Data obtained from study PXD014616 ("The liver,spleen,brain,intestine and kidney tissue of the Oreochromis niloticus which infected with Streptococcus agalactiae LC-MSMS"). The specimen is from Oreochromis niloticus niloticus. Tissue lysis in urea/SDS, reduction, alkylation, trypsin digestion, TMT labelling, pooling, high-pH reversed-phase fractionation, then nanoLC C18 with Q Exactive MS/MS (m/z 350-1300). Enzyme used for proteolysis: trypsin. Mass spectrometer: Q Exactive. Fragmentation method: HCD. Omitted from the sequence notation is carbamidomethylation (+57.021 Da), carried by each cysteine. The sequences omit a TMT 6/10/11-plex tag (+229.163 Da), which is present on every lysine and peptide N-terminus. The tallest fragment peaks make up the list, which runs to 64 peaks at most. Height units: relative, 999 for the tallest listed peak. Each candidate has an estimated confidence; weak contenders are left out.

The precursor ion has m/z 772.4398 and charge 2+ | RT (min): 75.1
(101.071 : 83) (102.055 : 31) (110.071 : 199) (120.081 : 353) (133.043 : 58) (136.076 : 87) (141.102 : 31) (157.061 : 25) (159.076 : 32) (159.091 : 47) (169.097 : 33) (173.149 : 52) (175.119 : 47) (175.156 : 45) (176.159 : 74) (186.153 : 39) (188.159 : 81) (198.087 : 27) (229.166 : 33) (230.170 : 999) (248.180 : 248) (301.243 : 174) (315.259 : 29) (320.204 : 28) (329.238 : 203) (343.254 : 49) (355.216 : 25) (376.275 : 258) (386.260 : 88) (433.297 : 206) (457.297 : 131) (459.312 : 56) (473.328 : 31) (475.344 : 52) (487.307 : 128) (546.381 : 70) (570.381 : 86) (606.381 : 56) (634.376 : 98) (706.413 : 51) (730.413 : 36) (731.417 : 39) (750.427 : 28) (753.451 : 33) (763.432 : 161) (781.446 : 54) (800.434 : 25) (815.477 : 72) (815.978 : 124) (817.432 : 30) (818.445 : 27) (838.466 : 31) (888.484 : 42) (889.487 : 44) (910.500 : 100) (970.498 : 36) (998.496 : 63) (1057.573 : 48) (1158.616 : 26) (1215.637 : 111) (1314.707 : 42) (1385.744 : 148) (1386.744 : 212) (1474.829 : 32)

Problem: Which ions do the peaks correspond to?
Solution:
  376.28 y1 +K
  433.30 y2 +G
  546.38 y3 +I
  706.41 y4 +C
  763.43 y5 +G
  910.50 y6 +F
  1057.57 y7 +F
  1158.62 y8 +T
  1215.64 y9 +G
  329.24 b1 +V
  386.26 b2 +G
  487.31 b3 +T
  634.38 b4 +F
  781.45 b5 +F
  838.47 b6 +G
  998.50 b7 +C
  301.24 a1
  459.31 a3
  606.38 a4
  753.45 a5
  970.50 a7
  120.08 imm F
  133.04 imm C(cam)
  230.17 whole tag

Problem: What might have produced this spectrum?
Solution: VGTFFGCIGK
ID confidence: almost certain
Other contenders: none in contention

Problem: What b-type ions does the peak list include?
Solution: b1, b2, b3, b4, b5, b6 and b7.

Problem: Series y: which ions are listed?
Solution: y1, y2, y3, y4, y5, y6, y7, y8 and y9.

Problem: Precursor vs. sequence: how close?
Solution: Compared with the calculated m/z (772.4390), the error amounts to +1.1 ppm.

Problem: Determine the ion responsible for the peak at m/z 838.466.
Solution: The ion b6 gives the peak at m/z 838.466; it corresponds to the first 6 residues (VGTFFG), charge 1+.